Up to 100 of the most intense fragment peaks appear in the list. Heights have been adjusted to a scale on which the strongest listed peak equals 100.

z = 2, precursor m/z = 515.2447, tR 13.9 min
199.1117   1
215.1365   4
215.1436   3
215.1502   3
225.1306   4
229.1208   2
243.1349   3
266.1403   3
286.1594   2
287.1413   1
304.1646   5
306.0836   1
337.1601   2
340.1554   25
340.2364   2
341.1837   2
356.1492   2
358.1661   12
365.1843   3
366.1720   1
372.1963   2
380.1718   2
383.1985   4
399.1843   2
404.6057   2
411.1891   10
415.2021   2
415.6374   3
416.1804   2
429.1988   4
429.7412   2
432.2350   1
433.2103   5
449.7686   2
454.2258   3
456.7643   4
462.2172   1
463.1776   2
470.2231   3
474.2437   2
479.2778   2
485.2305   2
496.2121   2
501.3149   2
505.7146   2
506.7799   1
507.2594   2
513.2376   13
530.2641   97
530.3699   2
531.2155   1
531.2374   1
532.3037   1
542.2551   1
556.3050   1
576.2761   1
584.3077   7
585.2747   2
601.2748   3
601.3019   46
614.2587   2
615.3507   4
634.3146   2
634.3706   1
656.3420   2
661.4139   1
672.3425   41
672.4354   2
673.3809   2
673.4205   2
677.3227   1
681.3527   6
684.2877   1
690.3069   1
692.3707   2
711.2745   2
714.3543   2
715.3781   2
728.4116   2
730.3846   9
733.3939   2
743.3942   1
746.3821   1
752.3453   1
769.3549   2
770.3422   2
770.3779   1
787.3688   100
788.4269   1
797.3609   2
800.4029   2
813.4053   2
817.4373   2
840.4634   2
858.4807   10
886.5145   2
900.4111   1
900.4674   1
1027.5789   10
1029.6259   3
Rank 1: EIDAAPEER
Probability correct: 99%
Error: -2.5 ppm
Share of listed intensity explained: 66%
Backbone bonds with an ion: 6 of 8
Peptide ends: one end was not made by the enzyme
Peak annotations:
y7	787.3688
y4	530.2641
y5	601.3019
y6	672.3425
b3-H2O	340.1554
y4-NH3	513.2376
b3	358.1661
b4-H2O	411.1891
y3	433.2103
y2	304.1646
b2	243.1349
a2	215.1436
internal PEE	356.1492
internal ID	229.1208
y3-NH3	416.1804
y7-NH3	770.3422
y7-H2O	769.3549
y3-H2O	415.2021
y2-NH3	287.1413

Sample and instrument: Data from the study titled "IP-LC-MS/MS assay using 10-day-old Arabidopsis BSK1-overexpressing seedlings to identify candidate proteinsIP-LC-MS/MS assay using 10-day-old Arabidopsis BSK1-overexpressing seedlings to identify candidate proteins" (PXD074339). The specimen is from Arabidopsis thaliana. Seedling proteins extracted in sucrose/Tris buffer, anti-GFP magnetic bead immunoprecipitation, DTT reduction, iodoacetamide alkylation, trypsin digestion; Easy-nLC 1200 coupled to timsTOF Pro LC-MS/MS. Sample details: material: seedlings; time: 10 days; extract: anti-GFP immunoprecipitation. Digestion was done with trypsin. Setup: timsTOF Pro, CID.